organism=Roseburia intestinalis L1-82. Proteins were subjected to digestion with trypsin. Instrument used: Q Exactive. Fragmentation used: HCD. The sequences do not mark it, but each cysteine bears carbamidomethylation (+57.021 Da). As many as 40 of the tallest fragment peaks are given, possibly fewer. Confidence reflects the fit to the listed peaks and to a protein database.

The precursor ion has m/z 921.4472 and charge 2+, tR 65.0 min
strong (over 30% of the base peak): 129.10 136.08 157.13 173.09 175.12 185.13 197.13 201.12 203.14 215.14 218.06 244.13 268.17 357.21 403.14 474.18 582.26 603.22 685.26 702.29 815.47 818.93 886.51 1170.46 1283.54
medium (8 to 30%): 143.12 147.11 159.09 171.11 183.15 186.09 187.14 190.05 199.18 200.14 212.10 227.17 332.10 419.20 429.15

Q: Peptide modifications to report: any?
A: Yes, the peptide has oxidation on M10.

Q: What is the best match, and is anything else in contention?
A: GCNAAEVYSM(ox)AIITAALA [confident, 99%]

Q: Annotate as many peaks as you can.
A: 203.14 is y2+, 218.06 is b2+, 332.10 is b3+, 403.14 is b4+, 474.18 is b5+, 603.22 is b6+, 702.29 is b7+, 1170.46 is b11+, 1283.54 is b12+, 185.13 is y2-H2O+, 685.26 is b7-NH3+, 244.13 is internal TAA, 357.21 is internal ITAA, 419.20 is internal SM(ox)AI, 136.08 is imm. Y

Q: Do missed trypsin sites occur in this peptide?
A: No, none.

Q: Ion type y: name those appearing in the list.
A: y2.

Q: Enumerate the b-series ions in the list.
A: b2, b3, b4, b5, b6, b7, b11 and b12.